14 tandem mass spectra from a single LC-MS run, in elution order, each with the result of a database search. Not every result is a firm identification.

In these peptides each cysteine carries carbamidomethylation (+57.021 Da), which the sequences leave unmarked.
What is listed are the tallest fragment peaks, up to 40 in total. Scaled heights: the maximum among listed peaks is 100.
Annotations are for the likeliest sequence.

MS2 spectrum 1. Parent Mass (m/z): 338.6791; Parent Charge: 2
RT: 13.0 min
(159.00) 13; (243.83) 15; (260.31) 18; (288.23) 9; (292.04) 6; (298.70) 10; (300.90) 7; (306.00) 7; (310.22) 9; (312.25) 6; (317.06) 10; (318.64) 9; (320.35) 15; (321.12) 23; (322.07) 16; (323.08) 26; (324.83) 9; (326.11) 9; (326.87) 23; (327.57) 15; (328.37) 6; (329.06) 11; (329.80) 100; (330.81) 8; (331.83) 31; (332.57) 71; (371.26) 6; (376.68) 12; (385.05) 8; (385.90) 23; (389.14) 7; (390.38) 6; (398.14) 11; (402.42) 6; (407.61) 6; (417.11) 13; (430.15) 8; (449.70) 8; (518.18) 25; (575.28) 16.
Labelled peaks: nothing assigned
Candidates: none found
Precursor neutral mass: 675.344 Da

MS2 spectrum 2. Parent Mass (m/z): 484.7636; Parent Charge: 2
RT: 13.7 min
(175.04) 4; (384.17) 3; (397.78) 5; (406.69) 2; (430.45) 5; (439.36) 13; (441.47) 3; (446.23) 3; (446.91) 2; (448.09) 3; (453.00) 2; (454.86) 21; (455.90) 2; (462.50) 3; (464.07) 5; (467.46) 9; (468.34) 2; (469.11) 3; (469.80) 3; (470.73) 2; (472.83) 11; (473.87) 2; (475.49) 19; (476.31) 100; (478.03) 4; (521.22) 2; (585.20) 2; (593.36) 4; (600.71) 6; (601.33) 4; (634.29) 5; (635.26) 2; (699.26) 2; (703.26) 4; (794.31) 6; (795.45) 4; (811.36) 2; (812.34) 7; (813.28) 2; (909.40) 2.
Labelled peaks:
y1: 175.04
y3: 448.09
y4: 585.20
y5: 699.26
y6: 812.34
b3: 384.17
b4: 521.22
b5: 634.29
b6: 794.31
prec-H2O++: 475.49
b5 13C: 635.26
b6 13C: 795.45
y6 13C: 813.28
Candidates:
#1 RLNHLCR	90%
Modified residues: only the fixed ones
Chemical formula: C39H69N17O10S
Intensity explained: 21%
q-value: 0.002
Precursor neutral mass: 967.513 Da

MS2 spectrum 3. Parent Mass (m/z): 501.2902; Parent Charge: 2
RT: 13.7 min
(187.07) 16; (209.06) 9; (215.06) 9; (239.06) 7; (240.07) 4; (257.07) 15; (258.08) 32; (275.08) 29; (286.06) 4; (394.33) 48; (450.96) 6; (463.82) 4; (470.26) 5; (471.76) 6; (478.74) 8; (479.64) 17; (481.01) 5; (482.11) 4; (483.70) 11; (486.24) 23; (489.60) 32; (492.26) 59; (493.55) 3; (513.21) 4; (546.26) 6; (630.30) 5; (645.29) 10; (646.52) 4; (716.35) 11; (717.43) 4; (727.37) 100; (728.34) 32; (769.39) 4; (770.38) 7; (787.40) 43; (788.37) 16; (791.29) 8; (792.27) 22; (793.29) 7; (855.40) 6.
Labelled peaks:
y2: 275.08
y4: 546.26
y5: 645.29
y6: 716.35
y7: 787.40
y7++: 394.33
b2: 215.06
b3: 286.06
b7: 727.37
b8: 855.40
y2-H2O: 257.07
y7-H2O: 769.39
y7-NH3: 770.38
a2: 187.07
a3: 258.08
prec-H2O++: 492.26
y6 13C: 717.43
b7 13C: 728.34
y7 13C: 788.37
Candidates:
#1 TIAAVRDQK	99%
Modified residues: none
Chemical formula: C42H76N14O14
Intensity explained: 70%
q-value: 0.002
Source protein: Large ribosomal subunit protein uL10 (rplJ, Q9KV32)
Precursor neutral mass: 1000.566 Da

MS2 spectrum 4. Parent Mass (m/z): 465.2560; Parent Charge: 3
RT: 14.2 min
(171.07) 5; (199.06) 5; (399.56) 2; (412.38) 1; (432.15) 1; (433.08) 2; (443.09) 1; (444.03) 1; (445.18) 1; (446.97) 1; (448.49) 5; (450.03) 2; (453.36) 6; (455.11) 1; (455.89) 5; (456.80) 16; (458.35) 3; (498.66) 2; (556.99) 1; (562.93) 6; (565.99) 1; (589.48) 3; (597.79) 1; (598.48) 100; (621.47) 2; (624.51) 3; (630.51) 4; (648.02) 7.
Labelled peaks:
y10++: 562.93
y11++: 598.48
y12++: 648.02
b12++: 624.51
Candidates:
#1 VVAEVVQHGRGDK	95%
Modified residues: none
Chemical formula: C59H100N20O19
Intensity explained: 61%
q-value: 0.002
Source protein: Large ribosomal subunit protein bL21 (rplU, Q9KUT0)
Precursor neutral mass: 1392.746 Da

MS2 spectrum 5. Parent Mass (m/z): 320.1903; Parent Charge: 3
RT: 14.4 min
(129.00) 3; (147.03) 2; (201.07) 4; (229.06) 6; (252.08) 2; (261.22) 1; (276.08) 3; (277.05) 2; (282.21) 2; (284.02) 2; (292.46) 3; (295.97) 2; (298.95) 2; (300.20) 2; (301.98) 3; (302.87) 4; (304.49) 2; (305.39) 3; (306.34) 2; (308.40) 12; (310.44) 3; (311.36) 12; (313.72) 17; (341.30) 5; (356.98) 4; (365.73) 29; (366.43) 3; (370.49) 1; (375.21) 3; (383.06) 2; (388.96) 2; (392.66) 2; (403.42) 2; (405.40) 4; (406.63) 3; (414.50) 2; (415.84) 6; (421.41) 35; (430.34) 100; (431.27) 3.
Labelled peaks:
y2: 276.08
y3: 375.21
y5++: 308.40
y6++: 365.73
y7++: 430.34
b2: 229.06
y7-H2O++: 421.41
a2: 201.07
Candidates:
#1 VENIKVEK	99%
Modified residues: none
Chemical formula: C42H75N11O14
Intensity explained: 64%
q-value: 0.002
Source protein: Integration host factor subunit alpha (ihfA, Q9KSN4)
Precursor neutral mass: 957.549 Da

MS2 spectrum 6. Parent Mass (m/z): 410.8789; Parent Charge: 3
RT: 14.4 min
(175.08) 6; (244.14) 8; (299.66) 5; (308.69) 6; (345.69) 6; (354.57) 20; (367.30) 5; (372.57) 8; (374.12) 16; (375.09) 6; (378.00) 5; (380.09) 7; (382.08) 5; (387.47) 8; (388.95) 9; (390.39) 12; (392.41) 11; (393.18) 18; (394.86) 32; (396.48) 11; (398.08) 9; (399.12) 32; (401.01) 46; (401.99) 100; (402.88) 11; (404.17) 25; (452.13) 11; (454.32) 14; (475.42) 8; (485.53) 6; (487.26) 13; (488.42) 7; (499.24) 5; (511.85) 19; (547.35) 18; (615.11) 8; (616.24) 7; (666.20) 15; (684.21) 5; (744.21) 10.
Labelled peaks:
y1: 175.08
y3: 374.12
y4: 487.26
y4++: 244.14
y6++: 390.39
y8++: 454.32
y9++: 511.85
y10++: 547.35
b5: 452.13
b6: 615.11
b7: 744.21
b7++: 372.57
Candidates:
#1 HADAGYEIAKR	99%
Modified residues: none
Chemical formula: C53H83N17O17
Intensity explained: 25%
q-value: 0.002
Source protein: Urocanate hydratase (hutU, Q9KSQ3)
Precursor neutral mass: 1229.615 Da

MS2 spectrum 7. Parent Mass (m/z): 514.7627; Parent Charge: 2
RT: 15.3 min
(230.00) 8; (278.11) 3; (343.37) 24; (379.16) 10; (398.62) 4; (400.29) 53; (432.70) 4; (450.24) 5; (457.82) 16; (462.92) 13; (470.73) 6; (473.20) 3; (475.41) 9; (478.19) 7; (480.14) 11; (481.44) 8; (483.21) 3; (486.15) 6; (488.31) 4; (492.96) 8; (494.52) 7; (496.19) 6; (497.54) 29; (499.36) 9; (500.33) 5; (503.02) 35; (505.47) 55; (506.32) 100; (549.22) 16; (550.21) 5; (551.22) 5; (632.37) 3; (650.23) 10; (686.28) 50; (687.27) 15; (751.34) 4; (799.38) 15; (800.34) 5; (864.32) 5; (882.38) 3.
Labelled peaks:
y2: 278.11
y3: 379.16
y4: 478.19
y5: 549.22
y6: 686.28
y7: 799.38
y7++: 400.29
y8++: 457.82
b2: 230.00
b4: 480.14
b5: 551.22
b6: 650.23
b7: 751.34
b8: 882.38
b6-H2O: 632.37
b8-H2O: 864.32
prec-H2O++: 505.47
y5 13C: 550.21
y6 13C: 687.27
y7 13C: 800.34
Candidates:
#1 NDIHAVTMK	99%
Modified residues: none
Chemical formula: C43H73N13O14S
Intensity explained: 51%
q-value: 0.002
Precursor neutral mass: 1027.511 Da

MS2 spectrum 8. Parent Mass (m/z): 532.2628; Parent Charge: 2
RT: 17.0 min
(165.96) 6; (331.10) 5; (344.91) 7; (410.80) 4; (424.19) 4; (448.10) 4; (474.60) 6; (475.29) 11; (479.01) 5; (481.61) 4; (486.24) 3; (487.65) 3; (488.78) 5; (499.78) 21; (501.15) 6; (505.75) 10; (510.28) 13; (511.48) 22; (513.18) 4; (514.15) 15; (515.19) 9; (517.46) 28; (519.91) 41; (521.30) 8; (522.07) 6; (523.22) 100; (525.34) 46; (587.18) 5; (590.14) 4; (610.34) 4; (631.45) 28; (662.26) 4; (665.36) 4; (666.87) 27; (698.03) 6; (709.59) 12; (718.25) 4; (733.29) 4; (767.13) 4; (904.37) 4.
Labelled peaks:
y4: 448.10
y6: 662.26
y7: 733.29
b3: 331.10
b5-NH3: 486.24
y9++ or a5: 475.29
prec-H2O++: 523.22
Candidates:
#1 NDTATIAMAR	90%
Modified residues: none
Chemical formula: C42H74N14O16S
Intensity explained: 26%
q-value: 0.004
Precursor neutral mass: 1062.511 Da

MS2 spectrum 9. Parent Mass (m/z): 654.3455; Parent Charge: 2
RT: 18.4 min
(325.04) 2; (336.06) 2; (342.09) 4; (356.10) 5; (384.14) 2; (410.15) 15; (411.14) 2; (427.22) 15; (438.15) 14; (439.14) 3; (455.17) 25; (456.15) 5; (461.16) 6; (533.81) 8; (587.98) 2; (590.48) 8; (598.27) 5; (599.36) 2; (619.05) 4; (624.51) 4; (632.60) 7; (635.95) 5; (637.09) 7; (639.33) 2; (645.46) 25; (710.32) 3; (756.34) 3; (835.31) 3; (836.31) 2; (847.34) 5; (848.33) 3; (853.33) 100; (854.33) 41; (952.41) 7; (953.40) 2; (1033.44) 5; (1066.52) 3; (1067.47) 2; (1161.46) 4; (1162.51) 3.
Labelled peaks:
y3: 461.16
y4: 598.27
y6: 756.34
y7: 853.33
y8: 952.41
y9: 1066.52
y9++: 533.81
y10++: 590.48
b4: 356.10
b5: 455.17
b7: 639.33
b8: 710.32
b9: 847.34
b10: 1033.44
b11: 1161.46
y7-H2O: 835.31
b5-NH3: 438.15
a5 or y7++: 427.22
prec-H2O++: 645.46
b5-NH3 13C: 439.14
b5 13C: 456.15
y4 13C: 599.36
b9 13C: 848.33
y7 13C: 854.33
y8 13C: 953.40
y9 13C: 1067.47
Candidates:
#1 AGLNVPSAHWQK	99%
Modified residues: none
Chemical formula: C59H90N18O16
Intensity explained: 83%
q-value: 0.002
Precursor neutral mass: 1306.676 Da

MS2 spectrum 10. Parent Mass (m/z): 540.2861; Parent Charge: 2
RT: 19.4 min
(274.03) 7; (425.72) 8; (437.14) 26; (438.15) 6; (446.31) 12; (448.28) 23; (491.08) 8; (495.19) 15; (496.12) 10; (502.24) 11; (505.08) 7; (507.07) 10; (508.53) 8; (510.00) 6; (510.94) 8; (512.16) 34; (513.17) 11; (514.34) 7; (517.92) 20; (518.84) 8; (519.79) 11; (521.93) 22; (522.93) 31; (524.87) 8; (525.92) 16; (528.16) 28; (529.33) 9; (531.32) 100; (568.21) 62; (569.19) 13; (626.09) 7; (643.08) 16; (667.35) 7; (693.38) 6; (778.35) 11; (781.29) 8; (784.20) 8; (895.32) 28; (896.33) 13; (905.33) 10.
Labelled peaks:
y2: 274.03
y3: 437.14
y4: 568.21
y5: 667.35
y6: 781.29
y7: 895.32
y7++: 448.28
b5: 512.16
b6: 643.08
b8: 905.33
b5-NH3: 495.19
b6-NH3: 626.09
prec-H2O++: 531.32
y3 13C: 438.15
b5 13C: 513.17
y4 13C: 569.19
y7 13C: 896.33
Candidates:
#1 AINNVMYVR	99%
Modified residues: none
Chemical formula: C47H78N14O13S
Intensity explained: 59%
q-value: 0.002
Precursor neutral mass: 1078.558 Da

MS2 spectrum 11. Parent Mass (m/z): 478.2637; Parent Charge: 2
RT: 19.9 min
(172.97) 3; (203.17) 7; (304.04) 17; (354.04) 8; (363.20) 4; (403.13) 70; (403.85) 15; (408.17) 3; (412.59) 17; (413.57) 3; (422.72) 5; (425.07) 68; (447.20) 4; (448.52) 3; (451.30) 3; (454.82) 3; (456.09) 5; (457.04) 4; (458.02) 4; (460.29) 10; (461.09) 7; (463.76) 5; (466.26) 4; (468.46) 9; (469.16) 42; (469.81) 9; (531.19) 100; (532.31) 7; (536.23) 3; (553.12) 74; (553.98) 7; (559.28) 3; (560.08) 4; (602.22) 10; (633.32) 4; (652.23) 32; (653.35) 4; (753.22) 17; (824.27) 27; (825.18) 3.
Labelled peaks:
y3: 304.04
y4: 403.13
y5: 531.19
y6: 602.22
b4: 354.04
b5: 425.07
b6: 553.12
b7: 652.23
b8: 753.22
b9: 824.27
b5-NH3: 408.17
b6-NH3: 536.23
prec-H2O++: 469.16
y5 13C: 532.31
b6 13C: 553.98
b7 13C: 653.35
b9 13C: 825.18
Candidates:
#1 GPQAAQVTAL	99%
Modified residues: none
Chemical formula: C41H70N12O14
Intensity explained: 79%
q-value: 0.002
Source protein: Cold shock-like protein CspA (cspA, Q9KN00)
Precursor neutral mass: 954.513 Da

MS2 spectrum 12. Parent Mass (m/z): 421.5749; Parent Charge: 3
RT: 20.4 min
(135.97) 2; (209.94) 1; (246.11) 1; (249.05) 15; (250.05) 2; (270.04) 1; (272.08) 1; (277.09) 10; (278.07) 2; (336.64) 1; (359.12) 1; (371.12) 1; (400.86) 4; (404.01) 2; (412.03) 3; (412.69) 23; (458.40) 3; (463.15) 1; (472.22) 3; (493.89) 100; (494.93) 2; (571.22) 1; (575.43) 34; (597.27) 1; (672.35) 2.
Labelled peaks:
y4: 472.22
y7++: 400.86
y8++: 458.40
y9++: 493.89
y10++: 575.43
b2: 277.09
a2: 249.05
Candidates:
#1 LYADAEKLLAR	98%
Modified residues: none
Chemical formula: C57H95N15O17
Intensity explained: 78%
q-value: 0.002
Precursor neutral mass: 1261.703 Da

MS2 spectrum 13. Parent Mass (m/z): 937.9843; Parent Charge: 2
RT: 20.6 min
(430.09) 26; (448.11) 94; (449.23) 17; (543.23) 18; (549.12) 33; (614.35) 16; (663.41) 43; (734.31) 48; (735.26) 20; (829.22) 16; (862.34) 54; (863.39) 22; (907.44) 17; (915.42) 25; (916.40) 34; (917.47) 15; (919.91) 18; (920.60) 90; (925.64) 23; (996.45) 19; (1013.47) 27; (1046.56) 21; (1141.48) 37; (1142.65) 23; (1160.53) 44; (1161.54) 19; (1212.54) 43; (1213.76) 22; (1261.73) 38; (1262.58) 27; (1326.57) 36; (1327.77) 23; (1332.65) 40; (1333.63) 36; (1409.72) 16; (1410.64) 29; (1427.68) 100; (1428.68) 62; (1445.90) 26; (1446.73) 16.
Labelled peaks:
y4: 448.11
y5: 549.12
y6: 663.41
y7: 734.31
y8: 862.34
y10: 1046.56
y11: 1160.53
y12: 1261.73
y13: 1332.65
y14: 1445.90
b4: 430.09
b5: 543.23
b6: 614.35
b8: 829.22
b10: 1013.47
b11: 1141.48
b12: 1212.54
b13: 1326.57
b14: 1427.68
y9-H2O: 915.42
y9-NH3: 916.40
b10-NH3: 996.45
b14-H2O: 1409.72
b14-NH3: 1410.64
y4 13C: 449.23
y7 13C: 735.26
y8 13C: 863.39
y9-NH3 13C: 917.47
b11 13C: 1142.65
y11 13C: 1161.54
y12 13C: 1262.58
b13 13C: 1327.77
y13 13C: 1333.63
b14 13C: 1428.68
y14 13C: 1446.73
Candidates:
#1 NSEVIATNIAQANTPGFK	99%
Modified residues: none
Chemical formula: C81H131N23O28
Intensity explained: 87%
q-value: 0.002
Source protein: Flagellar basal body rod protein FlgB (flgB, A0A5C9Q0S5)
Precursor neutral mass: 1873.954 Da

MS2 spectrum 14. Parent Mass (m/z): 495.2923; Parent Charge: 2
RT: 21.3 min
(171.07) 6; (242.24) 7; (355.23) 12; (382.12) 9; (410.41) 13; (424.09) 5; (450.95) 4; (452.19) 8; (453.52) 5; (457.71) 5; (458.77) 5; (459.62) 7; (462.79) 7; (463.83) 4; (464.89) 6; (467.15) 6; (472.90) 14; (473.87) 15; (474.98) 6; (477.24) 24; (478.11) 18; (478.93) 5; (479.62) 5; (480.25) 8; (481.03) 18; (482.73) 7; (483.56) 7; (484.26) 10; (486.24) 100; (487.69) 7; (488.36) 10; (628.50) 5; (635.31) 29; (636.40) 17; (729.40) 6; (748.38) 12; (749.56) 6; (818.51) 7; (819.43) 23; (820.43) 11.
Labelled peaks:
y5: 488.36
y6: 635.31
y7: 748.38
y8: 819.43
y8++: 410.41
b2: 171.07
b3: 242.24
b4: 355.23
b5-H2O: 484.26
prec-H2O++: 486.24
y7 13C: 749.56
y8 13C: 820.43
Candidates:
#1 GIALFNGVAK	90%
Modified residues: none
Chemical formula: C46H76N12O12
Intensity explained: 50%
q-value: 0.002
Source protein: 3-hydroxyacyl-[acyl-carrier-protein] dehydratase FabZ (fabZ, Q9KPW3)
Precursor neutral mass: 988.570 Da

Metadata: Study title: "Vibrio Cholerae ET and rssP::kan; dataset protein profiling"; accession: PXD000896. Organism(s): Vibrio cholerae. Sample details: strain: N16961 (El Tor O1); material: culture supernatant; genotype: rssP::kan (rhombosortase VC1981 insertion mutant); medium: LB broth; fraction: gel segment 10. The digest was prepared with trypsin. The instrument in this experiment was LTQ Orbitrap Velos. Fragment m/z values are accurate only to about 0.5.